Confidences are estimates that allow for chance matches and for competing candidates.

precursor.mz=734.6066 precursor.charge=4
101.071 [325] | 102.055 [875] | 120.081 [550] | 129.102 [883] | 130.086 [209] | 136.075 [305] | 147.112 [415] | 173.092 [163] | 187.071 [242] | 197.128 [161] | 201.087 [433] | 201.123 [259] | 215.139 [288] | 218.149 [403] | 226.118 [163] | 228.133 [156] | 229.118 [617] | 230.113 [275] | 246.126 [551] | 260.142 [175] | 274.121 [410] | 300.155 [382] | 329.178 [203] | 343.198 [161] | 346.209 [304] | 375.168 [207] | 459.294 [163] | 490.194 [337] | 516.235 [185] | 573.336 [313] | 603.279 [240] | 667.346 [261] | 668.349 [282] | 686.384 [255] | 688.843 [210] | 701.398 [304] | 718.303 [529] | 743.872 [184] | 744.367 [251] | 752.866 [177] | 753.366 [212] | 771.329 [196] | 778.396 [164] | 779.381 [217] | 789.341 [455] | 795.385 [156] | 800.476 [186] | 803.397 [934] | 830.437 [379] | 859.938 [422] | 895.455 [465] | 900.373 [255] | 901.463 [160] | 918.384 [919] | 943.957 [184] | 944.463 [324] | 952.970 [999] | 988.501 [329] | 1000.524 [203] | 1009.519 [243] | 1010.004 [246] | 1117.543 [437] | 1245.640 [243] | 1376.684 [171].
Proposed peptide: C[+57.0215]LTDLDAEIDALTQMKESAEQNLQAK (high, 99%)
Monoisotopic mass: 2934.3951 Da | Precursor mass error: +0.8 ppm | Protein match: Tektin-2 (TEKT2, Q9UIF3) | Organism: Homo sapiens | Order not fixed by the main ion series: C1-L2
Peak assignments: 101.07 imm. Q | 102.06 imm. E | 129.10 y1-H2O | 130.09 y1-NH3 | 147.11 y1 | 173.09 internal AE-CO | 187.07 internal DA | 197.13 internal LT-H2O | 201.09 internal AE | 201.12 y2-NH3 | 215.14 internal LT | 218.15 y2 | 228.13 internal NL | 229.12 internal DL | 230.11 internal TQ | 246.13 a2 | 260.14 internal MK | 274.12 b2 | 300.16 internal LDA | 329.18 y3-NH3 | 343.20 internal LTQ | 346.21 y3 | 375.17 b3 | 459.29 y4 | 490.19 b4 | 573.34 y5 | 603.28 b5 | 688.84 y12++ | 701.40 y6 | 718.30 b6 | 743.87 y13-H2O++ | 744.37 y13-NH3++ | 752.87 y13++ | 753.37 y13++ iso1 | 771.33 b7-H2O | 789.34 b7 | 803.40 y14++ | 830.44 y7 | 859.94 y15++ | 895.46 y16++ | 900.37 b8-H2O | 901.46 y8 | 918.38 b8 | 943.96 y17-H2O++ | 944.46 y17-NH3++ | 952.97 y17++ | 988.50 y9 | 1009.52 y18++ | 1117.54 y10 | 1245.64 y11 | 1376.68 y12

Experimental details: Derived from Homo sapiens. The proteins were cleaved with trypsin. Ion dissociation was performed by HCD.